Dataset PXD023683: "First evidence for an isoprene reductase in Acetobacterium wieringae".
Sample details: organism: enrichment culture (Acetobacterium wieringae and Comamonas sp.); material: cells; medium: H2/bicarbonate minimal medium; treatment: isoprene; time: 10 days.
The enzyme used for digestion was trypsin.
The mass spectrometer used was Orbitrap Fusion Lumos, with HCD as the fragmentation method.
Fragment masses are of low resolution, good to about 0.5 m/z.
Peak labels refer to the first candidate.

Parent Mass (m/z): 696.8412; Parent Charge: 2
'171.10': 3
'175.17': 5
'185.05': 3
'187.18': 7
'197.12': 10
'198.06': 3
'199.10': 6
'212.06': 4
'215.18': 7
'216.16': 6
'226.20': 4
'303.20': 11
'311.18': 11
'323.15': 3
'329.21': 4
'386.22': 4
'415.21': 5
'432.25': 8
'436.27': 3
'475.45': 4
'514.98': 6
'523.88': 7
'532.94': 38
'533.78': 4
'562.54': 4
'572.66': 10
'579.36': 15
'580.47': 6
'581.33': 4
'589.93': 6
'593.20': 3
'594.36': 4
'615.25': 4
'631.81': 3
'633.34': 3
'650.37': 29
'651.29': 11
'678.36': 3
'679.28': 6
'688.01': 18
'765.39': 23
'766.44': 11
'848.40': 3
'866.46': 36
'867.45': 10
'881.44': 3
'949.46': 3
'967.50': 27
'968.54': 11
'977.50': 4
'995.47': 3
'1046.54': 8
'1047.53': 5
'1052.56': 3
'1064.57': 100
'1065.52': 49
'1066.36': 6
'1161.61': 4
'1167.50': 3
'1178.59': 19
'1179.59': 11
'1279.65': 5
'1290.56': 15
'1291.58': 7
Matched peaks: y1 (175.17) | a2 (187.18) | b2-H2O (197.12) | b2 (215.18) | y2 (303.20) | b3-H2O (311.18) | b3 (329.21) | y3-NH3 (415.21) | y3 (432.25) | y9(2+) (532.94) | y4 (579.36) | y4+i (580.47) | y10(2+) (589.93) | y5-NH3 (633.34) | y5 (650.37) | y5+i (651.29) | parent-H2O(2+) (688.01) | y6 (765.39) | y6+i (766.44) | y7-H2O (848.40) | y7 (866.46) | y7+i (867.45) | y8-H2O (949.46) | y8 (967.50) | y8+i (968.54) | y9-H2O (1046.54) | y9 (1064.57) | y9+i (1065.52) | y10-NH3 (1161.61) | y10 (1178.59) | y10+i (1179.59) | y11 (1279.65)
Peptide call: LTNPTTDAFEQR
Est. probability: 99%
Modified residues: none | Calculated monoisotopic mass: 1391.6681 Da | Mass error: -0.2 ppm | Explained intensity: 77% | Cleavages seen: 11 of 11 | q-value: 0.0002